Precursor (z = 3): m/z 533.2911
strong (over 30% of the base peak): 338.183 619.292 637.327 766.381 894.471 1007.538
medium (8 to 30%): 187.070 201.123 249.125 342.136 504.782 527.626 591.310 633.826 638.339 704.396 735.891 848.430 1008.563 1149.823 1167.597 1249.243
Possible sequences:
1. KDTFVLKEGIEYR - high
Theoretical neutral mass: 1596.8512 Da
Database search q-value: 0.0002
Protein match: Rho GDP-dissociation inhibitor 2 (Arhgdib, Q61599)
Position in protein: 95-107
Taxon: Mus musculus
Neutral mass: 1596.851 Da
Residues whose order the peaks leave open: K1-V5, G9-E11, Y12-R13
Peaks accounted for: [(187.070, "int EG"), (249.125, "int TF"), (338.183, "y2"), (527.626, "prec-NH3^3"), (591.310, "b5"), (637.327, "y5"), (704.396, "b6"), (766.381, "y6"), (894.471, "y7"), (1007.538, "y8")]

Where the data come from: organism=Mus musculus. The digest was prepared with trypsin. Fragment spectra were generated by HCD and measured on Orbitrap Exploris 480.